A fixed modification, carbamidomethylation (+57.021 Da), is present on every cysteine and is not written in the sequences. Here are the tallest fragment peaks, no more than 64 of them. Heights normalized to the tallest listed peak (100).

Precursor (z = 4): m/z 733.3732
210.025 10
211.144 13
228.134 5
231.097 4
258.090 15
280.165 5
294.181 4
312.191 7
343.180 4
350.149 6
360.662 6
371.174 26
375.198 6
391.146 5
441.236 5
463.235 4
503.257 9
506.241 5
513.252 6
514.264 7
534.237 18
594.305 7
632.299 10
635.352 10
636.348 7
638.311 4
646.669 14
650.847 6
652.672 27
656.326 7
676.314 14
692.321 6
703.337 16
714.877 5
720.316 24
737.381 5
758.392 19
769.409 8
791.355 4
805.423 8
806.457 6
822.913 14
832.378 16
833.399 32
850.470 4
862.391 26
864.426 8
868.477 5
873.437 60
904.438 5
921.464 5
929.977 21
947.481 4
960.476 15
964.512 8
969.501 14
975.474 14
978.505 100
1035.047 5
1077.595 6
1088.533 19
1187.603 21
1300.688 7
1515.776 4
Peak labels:
y3 +AER 375.198
y4 +Q 503.257
y5 +E 632.299
y6 +A 703.337
y7 +E 832.378
y8 +K 960.476
y9 +Q 1088.533
y10 +V 1187.603
y10^2 594.305
y11 +I 1300.688
y11^2 650.847
y12^2 +Q 714.877
y13 +S 1515.776
y13^2 758.392
y14^2 +E 822.913
y15^2 +T 873.437
y16^2 +L 929.977
y17^2 +P 978.505
y17^3 652.672
y18^2 +L 1035.047
b5 513.252
b6 +Y 676.314
b7 +W 862.391
b8 +L 975.474
y15-18^2 864.426
y16-17^2 921.464
y17-18^2 969.501
a8 947.481
LP internal 211.144
VQ internal 228.134
TE internal 231.097
PC internal 258.090
PLT-18 internal 294.181
PLT internal 312.191
YW internal 350.149
PCI internal 371.174
PLTE internal 441.236
IYW internal 463.235
PCIY internal 534.237
PLTESQ internal 656.326
PCIYW internal 720.316
PCIYWL internal 833.399
Match: AAPCIYWLPLTESQIVQKEAEQAER, 0.99
Modifications: only the fixed ones | Formula: C130H204N34O41S | Calculated mass: 2929.4644 Da | Mass error: -0.2 ppm | Matched intensity: 82% | Backbone bonds with an ion: 18 of 24 | Organism: Mus musculus | Observed mass: 2929.464 Da | Residues whose order the peaks leave open: A1-I5, A23-R25

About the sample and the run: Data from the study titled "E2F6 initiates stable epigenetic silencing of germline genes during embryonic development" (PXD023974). Source species: Mus musculus. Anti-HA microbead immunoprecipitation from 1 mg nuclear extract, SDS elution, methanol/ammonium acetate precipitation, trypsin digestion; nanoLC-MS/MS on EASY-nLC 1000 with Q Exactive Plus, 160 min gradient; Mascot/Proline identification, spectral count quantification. Sample conditions: strain: E14TG2a embryonic stem cells; material: nuclear extract; genotype: 3xHA-E2F6 expressing; treatment: anti-HA immunoprecipitation. Data were collected on Q Exactive Plus.